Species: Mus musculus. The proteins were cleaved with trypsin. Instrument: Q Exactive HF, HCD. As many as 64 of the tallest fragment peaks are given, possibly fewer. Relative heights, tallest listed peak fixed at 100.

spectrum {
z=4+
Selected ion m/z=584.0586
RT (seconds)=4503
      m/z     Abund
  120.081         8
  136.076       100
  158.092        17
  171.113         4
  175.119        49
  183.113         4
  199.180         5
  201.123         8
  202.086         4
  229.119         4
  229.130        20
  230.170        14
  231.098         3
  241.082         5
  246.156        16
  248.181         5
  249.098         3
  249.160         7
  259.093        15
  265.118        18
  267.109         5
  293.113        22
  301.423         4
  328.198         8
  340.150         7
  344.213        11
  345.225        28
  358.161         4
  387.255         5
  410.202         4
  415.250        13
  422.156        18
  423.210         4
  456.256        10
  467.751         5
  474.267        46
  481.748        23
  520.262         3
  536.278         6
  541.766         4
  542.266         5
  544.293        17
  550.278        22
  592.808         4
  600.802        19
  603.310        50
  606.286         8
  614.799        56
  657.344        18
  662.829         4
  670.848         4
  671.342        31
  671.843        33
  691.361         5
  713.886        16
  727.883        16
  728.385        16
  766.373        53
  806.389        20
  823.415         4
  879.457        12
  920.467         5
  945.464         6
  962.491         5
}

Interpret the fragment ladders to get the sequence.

The precursor ion at m/z 584.0586 carries charge 4+, so its neutral mass is 2332.205 Da.

Stepping through the y ions from the C-terminus, beginning from water plus a proton (19.018):
y1 175.119: +156.101 = R
y2 246.156: +71.037 = A
y3 345.225: +99.069 = V
y4 474.267: +129.042 = E
y5 603.310: +129.043 = E
y6 766.373: +163.063 = Y
y7 879.457: +113.084 = L/I
From the last y ion up to MH+: 1453.76 = an unassigned stretch

b series | from N-terminus | start H+ (1.007):
b1 344.213: +343.206 = N with the terminal +229.16
b2 415.250: +71.037 = A
b3 544.293: +129.043 = E
b4 691.361: +147.068 = F
b5 806.389: +115.028 = D
b6 962.491: +156.102 = R

Joining the ladders at b 962.491 and y 879.457: 492.27 = an unassigned stretch

Putting the steps together: [+229.1629]-NAEFDR[gap 492.27]LYEEVAR. This is not a full sequence. I and L are not distinguished.

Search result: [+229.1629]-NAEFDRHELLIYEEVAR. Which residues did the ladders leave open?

The gap of 492.27 is HELL, calculated 492.270.
The whole peptide comes to 2332.201 Da, against 2332.205 measured.

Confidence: 0.99
Peak labels:
136.076  imm Y
614.799  b_8 2+
766.373  y_6
603.310  y_5
175.119  y_1
474.267  y_4
671.843  b_9 2+ iso1
671.342  b_9 2+
345.225  y_3
481.748  b_6 2+
550.278  b_7 2+
293.113  int. YE
229.130  y_2-NH3
806.389  b_5
422.156  int. YEE
265.118  int. YE-CO
544.293  b_3
158.092  y_1-NH3
246.156  y_2
728.385  b_10 2+ iso1
727.883  b_10 2+
259.093  int. EE
230.170  intact tag
415.250  b_2
879.457  y_7
344.213  b_1
456.256  y_4-H2O
201.123  int. EV-CO
606.286  b_8-NH3 2+
120.081  imm F
328.198  y_3-NH3
340.150  int. EEV-H2O
945.464  b_6-NH3
542.266  b_7-NH3 2+ iso1
241.082  int. EE-H2O
387.255  a_2
962.491  b_6
691.361  b_4
267.109  int. HE
410.202  b_8 3+
541.766  b_7-NH3 2+
171.113  int. VA
229.119  int. EV
662.829  b_9-NH3 2+
423.210  int. RHE
358.161  int. EEV
249.098  int. HE-H2O
231.098  int. EE-CO